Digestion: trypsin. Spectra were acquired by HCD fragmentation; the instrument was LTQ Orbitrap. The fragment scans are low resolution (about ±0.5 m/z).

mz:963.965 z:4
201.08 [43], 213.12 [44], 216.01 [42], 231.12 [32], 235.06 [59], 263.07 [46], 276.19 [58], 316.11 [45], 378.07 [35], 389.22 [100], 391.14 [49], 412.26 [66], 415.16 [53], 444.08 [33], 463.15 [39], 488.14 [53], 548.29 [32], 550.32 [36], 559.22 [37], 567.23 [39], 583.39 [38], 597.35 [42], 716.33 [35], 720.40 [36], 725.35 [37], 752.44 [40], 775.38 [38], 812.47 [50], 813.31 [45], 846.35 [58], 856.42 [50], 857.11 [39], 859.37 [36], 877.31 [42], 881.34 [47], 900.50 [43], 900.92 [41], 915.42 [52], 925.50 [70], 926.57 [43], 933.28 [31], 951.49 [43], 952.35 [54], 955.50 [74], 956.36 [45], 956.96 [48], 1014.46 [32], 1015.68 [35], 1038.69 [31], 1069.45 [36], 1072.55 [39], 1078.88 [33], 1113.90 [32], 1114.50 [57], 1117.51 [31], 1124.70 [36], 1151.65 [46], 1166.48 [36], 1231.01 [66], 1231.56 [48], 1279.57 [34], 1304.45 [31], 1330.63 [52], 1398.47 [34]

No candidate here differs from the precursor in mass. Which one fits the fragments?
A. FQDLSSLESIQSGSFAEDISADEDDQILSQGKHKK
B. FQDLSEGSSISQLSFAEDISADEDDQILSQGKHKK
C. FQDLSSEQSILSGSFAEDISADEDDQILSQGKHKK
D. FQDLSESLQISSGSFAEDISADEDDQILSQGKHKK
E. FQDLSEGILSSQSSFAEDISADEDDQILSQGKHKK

B

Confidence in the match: confident
Fragment matches: b2 (276.19); b3 (391.14); y3 (412.26); y5 (597.35); b6 (720.40); y6 (725.35); y7 (812.47); y8 (925.50); y8 iso1 (926.57); b9 (951.49); y17^2+ (956.96); y18^2+ (1014.46); y9 (1038.69); y19^2+ (1078.88); y20^2+ (1114.50); y31^3+ (1117.51); y22^2+ (1231.01); b12 (1279.57)